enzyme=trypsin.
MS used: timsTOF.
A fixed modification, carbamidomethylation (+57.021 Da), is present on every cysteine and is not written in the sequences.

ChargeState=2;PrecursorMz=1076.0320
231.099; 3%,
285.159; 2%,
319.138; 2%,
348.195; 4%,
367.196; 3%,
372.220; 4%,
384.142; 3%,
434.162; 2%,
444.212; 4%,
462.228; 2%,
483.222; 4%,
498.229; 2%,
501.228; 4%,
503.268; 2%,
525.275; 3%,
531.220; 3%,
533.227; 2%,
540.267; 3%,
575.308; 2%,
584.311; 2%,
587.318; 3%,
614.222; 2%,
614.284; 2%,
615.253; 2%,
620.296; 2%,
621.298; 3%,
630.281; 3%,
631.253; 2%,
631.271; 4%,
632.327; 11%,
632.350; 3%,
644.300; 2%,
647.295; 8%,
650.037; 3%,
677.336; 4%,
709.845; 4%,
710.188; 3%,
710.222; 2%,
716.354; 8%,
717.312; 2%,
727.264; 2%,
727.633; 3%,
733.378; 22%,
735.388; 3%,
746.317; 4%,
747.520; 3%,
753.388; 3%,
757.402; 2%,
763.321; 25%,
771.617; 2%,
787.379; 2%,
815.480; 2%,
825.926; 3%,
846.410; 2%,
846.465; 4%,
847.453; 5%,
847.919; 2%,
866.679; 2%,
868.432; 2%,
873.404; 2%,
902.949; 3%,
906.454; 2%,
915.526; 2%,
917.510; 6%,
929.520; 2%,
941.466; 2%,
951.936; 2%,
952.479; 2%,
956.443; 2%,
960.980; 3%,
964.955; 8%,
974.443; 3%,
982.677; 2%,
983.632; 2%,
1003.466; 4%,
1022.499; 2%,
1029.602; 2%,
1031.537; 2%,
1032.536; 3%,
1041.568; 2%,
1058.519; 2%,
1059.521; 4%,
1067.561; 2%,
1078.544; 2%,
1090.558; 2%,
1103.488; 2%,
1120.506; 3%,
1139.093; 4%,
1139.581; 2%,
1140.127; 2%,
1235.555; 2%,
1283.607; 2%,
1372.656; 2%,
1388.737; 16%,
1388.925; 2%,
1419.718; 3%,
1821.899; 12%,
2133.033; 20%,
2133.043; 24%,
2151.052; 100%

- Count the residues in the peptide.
  21 residues long.

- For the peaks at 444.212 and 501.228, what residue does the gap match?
  Taking the difference yields 57.016, in agreement with glycine (G), residue mass 57.021.

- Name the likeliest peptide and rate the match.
  TEVNGFDPLFNAITGLNGSGK
Confidence: 0.99

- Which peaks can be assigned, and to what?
  231.099 b2 | 319.138 NGF internal | 434.162 NGFD internal | 444.212 b4 | 462.228 y5 | 483.222 b5-H2O | 501.228 b5 | 575.308 y6 | 630.281 b6-H2O | 631.271 b6-NH3 | 632.327 y7 | 716.354 y8-NH3 | 733.378 y8 | 763.321 b7 | 825.926 y16++ | 846.465 y9 | 902.949 y18-NH3++ | 917.510 y10 | 952.479 y19-NH3++ | 956.443 b9-NH3 | 960.980 y19++ | 1031.537 y11 | 1103.488 b10-NH3 | 1120.506 b10 | 1388.737 y14 | 1821.899 y18 | 2151.052 precursor

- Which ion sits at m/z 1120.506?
  mz=1120.506; ion=b10; description=the first 10 residues (TEVNGFDPLF), charge 1+

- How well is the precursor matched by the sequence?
  The computed m/z is 1076.0395; the error is therefore -6.9 ppm.

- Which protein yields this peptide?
  Structural maintenance of chromosomes protein (SMC2, F1MY41), residues 18 to 38.